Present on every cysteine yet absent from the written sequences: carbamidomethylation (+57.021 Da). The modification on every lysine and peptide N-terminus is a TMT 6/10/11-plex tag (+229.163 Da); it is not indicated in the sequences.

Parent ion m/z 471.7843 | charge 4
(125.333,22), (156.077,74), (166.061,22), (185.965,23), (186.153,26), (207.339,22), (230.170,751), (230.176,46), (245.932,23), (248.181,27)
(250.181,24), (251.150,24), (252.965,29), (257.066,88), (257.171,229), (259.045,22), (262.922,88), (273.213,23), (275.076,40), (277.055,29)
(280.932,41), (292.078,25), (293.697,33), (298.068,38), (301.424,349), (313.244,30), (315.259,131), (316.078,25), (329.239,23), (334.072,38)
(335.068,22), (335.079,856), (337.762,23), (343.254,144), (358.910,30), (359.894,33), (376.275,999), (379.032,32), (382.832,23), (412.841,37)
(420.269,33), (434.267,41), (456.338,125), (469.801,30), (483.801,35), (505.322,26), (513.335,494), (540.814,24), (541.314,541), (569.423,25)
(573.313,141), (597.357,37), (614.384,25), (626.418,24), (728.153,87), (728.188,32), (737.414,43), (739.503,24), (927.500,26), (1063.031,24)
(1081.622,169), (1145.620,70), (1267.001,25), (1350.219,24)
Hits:
  LRDM[Oxidation]GIVDILHK, very strong, 99%
Mods: oxidation on M4
Formula: C78[13C]8H148N20[15N]2O22S
Calculated mass: 1883.1068 Da
Matched intensity: 49%
Cleavages seen: 7 of 11
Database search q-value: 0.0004
Source protein: Armadillo repeat-containing protein 8 (Armc8, Q9DBR3)
Location: 640-651
Order taken from the database: M4-D8
Assignments:
- whole tag, 230.17
- b_2²⁺, 250.18
- y_2²⁺, 257.17
- a_1, 315.26
- b_1, 343.25
- y_1, 376.28
- y_2, 513.34
- b_8²⁺, 573.31
- b_3-NH3, 597.36
- b_3, 614.38
- y_3, 626.42
- y_4, 739.50
- b_8-CH4SO, 1081.62
- b_8, 1145.62

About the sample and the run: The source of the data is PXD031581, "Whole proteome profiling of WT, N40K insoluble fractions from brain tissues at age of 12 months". This one is from Mus musculus. The sample: run type: fraction series; material: hippocampus; time: 12 months of age; extract: RIPA-insoluble fraction (8 M urea, 2% SDS); tmt mix: wild type and N40K transgenic; fraction: 29. Protein digestion was performed with trypsin. The instrument in this experiment was Q Exactive HF; ions were fragmented by HCD.